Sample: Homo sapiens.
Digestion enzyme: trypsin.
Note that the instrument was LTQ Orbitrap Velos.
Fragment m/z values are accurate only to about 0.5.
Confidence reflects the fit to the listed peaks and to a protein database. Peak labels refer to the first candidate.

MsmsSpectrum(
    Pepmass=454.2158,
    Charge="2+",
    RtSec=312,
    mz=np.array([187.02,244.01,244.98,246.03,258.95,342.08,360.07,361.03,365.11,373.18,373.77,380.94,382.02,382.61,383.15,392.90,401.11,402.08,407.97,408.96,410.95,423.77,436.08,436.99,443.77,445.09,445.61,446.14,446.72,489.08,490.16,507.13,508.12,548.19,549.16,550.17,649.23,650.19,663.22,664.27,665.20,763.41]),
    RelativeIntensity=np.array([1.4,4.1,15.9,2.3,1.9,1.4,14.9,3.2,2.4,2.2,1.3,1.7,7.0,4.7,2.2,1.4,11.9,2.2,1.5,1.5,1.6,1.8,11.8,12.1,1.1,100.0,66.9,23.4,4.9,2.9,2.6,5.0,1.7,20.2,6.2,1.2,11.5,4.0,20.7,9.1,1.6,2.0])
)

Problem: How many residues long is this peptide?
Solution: Number of residues: 8.

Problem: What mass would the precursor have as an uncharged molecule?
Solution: Using (m/z − 1.00728) × 2, the mass is 906.417 Da.

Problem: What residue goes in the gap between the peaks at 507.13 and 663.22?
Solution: The gap comes to 156.09. The residue that fits is arginine (R), residue mass 156.10.

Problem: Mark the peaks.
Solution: 244.98 = y2 +PE, 401.11 = y3 +R, 548.19 = y4 +F, 649.23 = y5 +T, 382.02 = y6++ +N, 360.07 = b4, 507.13 = b5 +F, 663.22 = b6 +R, 373.18 = y6-H2O++, 489.08 = b5-H2O, 445.09 = precursor-H2O++, 361.03 = b4 iso1, 402.08 = y3 iso1, 508.12 = b5 iso1, 549.16 = y4 iso1, 650.19 = y5 iso1, 664.27 = b6 iso1

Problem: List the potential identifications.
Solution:
* SGNTFRPE (prob. 99%)

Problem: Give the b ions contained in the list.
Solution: b4, b5 and b6.

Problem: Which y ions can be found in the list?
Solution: y2, y3, y4, y5 and y6.